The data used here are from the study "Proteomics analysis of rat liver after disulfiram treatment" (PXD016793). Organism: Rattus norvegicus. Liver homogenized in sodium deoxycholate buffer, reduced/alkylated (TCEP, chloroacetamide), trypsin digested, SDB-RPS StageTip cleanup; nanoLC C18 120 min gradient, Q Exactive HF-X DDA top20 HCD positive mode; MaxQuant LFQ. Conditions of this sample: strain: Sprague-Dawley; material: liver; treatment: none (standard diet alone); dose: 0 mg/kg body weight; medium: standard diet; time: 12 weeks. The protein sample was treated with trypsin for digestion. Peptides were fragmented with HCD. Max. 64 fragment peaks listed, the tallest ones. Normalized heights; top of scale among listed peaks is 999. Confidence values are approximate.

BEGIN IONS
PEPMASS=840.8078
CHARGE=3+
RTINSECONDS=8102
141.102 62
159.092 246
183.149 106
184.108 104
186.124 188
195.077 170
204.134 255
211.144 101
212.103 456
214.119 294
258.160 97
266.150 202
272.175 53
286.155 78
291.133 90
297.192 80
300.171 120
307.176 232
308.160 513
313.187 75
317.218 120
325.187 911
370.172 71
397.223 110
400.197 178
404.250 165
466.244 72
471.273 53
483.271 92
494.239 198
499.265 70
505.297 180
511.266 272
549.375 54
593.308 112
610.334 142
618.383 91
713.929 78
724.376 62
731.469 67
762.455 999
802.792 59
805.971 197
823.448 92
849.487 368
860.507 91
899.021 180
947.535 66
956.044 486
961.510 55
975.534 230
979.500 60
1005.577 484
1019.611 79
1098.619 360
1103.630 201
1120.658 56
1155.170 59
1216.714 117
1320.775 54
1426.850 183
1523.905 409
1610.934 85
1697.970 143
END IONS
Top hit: NPLWVNVSSPPLLKDELLTSLGK, 99%
Modified residues: none
Formula: C116H190N28O34
Cleavages seen: 20 of 22
Protein's organism: Rattus norvegicus
Precursor neutral mass: 2519.402 Da
Order taken from the database: P11-L12, G22-K23
Annotation:
| m/z | ion |
|---|---|
| 204.134 | y2 +GK |
| 317.218 | y3 +L |
| 404.250 | y4 +S |
| 505.297 | y5 +T |
| 618.383 | y6 +L |
| 731.469 | y7 +L |
| 860.507 | y8 +E |
| 975.534 | y9 +D |
| 1103.630 | y10 +K |
| 1216.714 | y11 +L |
| 1426.850 | y13 +PL |
| 713.929 | y13^2 |
| 1523.905 | y14 +P |
| 762.455 | y14^2 |
| 1610.934 | y15 +S |
| 805.971 | y15^2 |
| 1697.970 | y16 +S |
| 849.487 | y16^2 |
| 899.021 | y17^2 +V |
| 956.044 | y18^2 +N |
| 1005.577 | y19^2 +V |
| 1098.619 | y20^2 +W |
| 802.792 | y22^3 +PL |
| 212.103 | b2 +NP |
| 325.187 | b3 +L |
| 511.266 | b4 +W |
| 610.334 | b5 +V |
| 724.376 | b6 +N |
| 823.448 | b7 +V |
| 186.124 | y2-H2O |
| 947.535 | y18-NH3^2 |
| 195.077 | b2-NH3 |
| 307.176 | b3-H2O |
| 308.160 | b3-NH3 |
| 494.239 | b4-NH3 |
| 593.308 | b5-NH3 |
| 979.500 | b9-H2O |
| 184.108 | a2 |
| 297.192 | a3 |
| 483.271 | a4 |
| 183.149 | PL-CO internal |
| 211.144 | PL internal |
| 214.119 | VN internal |
| 258.160 | WV-CO internal |
| 272.175 | LW-CO internal |
| 286.155 | WV internal |
| 300.171 | LW internal |
| 313.187 | VNV internal |
| 397.223 | PLW internal |
| 400.197 | WVN internal |
| 499.265 | WVNV internal |
| 549.375 | PPLLK internal |
| 159.092 | immonium W |